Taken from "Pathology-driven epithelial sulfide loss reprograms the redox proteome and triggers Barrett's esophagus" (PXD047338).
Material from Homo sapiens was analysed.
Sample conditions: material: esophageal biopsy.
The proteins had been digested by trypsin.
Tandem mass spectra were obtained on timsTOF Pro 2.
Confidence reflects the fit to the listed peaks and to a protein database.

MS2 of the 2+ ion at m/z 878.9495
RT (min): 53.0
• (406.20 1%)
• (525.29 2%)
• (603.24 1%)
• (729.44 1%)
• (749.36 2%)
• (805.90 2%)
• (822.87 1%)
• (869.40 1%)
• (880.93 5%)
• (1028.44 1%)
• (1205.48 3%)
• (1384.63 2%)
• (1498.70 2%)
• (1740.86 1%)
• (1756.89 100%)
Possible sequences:
1. NRTNQGNQDLENLIK (0.90)
Modified residues: none
Species: Homo sapiens
Observed mass: 1755.884 Da
Order not shown by the fragments: N1-D9, L10-N12
Assigned peaks:
729.44: y6
1028.44: b9
1384.63: b12
749.36: b13++
805.90: b14++
1756.89: parent